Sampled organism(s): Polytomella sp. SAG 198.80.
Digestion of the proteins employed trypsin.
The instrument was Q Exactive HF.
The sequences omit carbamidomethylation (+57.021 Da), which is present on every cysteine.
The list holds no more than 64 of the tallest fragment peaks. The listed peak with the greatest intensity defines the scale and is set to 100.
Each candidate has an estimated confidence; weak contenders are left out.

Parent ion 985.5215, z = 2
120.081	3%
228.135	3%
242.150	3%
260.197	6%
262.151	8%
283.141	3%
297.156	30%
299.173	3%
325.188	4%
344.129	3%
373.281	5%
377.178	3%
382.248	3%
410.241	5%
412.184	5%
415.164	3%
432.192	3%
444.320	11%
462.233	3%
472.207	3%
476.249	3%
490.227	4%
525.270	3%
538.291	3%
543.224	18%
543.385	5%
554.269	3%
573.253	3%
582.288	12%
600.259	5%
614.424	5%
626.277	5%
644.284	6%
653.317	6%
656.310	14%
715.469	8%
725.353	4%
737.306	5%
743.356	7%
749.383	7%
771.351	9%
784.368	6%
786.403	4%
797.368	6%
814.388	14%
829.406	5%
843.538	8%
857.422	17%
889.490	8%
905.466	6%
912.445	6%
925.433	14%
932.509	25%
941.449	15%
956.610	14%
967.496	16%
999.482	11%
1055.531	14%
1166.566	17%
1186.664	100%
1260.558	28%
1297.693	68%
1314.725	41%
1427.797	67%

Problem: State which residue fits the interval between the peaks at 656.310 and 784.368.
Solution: The match is glutamine (Q): gap 128.058, residue mass 128.059.

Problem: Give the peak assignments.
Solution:
y2 +LK: 260.197
y3 +L: 373.281
y4 +A: 444.320
y5 +V: 543.385
y6 +A: 614.424
y7 +T: 715.469
y8 +Q: 843.538
y9 +I: 956.610
y11 +N[Deamidated]D: 1186.664
y12 +Q: 1314.725
y13 +I: 1427.797
b3 +MDP: 344.129
b4 +A: 415.164
b5 +Q: 543.224
b6 +I: 656.310
b7 +Q: 784.368
y12-NH3: 1297.693
int. QI: 242.150
int. PAQ: 297.156
int. PAQI: 410.241
int. DPAQ: 412.184
int. IQN[Deamidated]D: 472.207

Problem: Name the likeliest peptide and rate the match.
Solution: MDPAQIQN[Deamidated]DIQTAVALLK [95%]

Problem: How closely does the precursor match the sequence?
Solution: theoretical_mz=985.5168; error=+4.8 ppm.

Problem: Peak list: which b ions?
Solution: b3, b4, b5, b6 and b7.